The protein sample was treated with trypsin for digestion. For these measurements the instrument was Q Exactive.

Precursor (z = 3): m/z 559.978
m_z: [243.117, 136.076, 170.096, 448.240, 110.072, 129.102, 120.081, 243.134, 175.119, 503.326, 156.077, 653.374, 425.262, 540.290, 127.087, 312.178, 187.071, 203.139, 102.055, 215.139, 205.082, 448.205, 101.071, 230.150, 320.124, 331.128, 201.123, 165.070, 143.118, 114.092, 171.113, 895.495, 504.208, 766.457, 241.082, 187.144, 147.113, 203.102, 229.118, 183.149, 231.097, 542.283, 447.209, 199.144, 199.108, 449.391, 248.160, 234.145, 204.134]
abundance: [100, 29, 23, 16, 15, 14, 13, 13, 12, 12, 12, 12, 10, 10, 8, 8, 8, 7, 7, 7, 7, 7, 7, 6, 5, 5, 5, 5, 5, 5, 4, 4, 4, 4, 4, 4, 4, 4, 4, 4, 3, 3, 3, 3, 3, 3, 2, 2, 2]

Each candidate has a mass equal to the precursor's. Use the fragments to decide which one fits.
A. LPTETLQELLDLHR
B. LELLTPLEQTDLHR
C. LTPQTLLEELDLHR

LPTETLQELLDLHR, option A. Matching b and y ions: 8 for A, 5 for B and 6 for C.

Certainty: 99%
Annotation: immonium Q at 101.07; immonium E at 102.06; immonium H at 110.07; y1 at 175.12; a2 at 183.15; y2 at 312.18; y3 at 425.26; y4 at 540.29; b5 at 542.28; y5 at 653.37; y6 at 766.46; y7 at 895.50